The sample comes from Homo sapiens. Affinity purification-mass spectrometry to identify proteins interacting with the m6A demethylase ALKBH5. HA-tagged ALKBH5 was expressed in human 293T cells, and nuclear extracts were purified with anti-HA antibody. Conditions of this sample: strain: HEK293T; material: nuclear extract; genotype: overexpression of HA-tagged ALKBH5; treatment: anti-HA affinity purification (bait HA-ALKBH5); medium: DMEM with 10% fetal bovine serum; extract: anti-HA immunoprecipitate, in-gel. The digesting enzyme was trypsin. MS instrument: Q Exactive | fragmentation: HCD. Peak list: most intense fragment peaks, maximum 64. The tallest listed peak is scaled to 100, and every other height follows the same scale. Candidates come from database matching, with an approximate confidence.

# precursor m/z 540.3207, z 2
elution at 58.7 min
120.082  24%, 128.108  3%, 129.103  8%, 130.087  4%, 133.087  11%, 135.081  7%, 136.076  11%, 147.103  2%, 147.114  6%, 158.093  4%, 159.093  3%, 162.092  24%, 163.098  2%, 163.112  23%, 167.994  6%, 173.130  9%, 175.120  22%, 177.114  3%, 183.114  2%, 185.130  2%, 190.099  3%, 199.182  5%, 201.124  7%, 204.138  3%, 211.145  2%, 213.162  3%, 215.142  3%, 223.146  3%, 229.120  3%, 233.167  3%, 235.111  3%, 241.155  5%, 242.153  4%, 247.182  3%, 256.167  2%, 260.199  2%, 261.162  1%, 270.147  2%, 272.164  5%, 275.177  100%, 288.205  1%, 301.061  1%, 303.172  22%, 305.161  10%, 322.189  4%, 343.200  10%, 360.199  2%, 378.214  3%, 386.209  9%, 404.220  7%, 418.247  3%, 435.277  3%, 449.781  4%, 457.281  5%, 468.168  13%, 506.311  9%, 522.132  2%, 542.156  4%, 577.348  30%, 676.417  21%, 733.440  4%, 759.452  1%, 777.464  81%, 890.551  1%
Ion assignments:
175.120,y1
322.189,y2
435.277,y3
506.311,y4
577.348,y5
676.417,y6
777.464,y7
890.551,y8
303.172,b2
404.220,b3
158.093,y1-NH3
305.161,y2-NH3
418.247,y3-NH3
759.452,y7-H2O
386.209,b3-H2O
162.092,a1
275.177,a2
173.130,int(TV-CO)
183.114,int(TV-H2O)
185.130,int(AI)
201.124,int(TV)
215.142,int(LT)
233.167,int(IF-CO)
242.153,int(VAA)
256.167,int(AAI)
261.162,int(IF)
272.164,int(TVA)
343.200,int(TVAA)
120.082,imm F
136.076,imm Y
Proposed peptide: (+26.02)-YLTVAAIFR [80%]
Precursor neutral mass: 1078.627 Da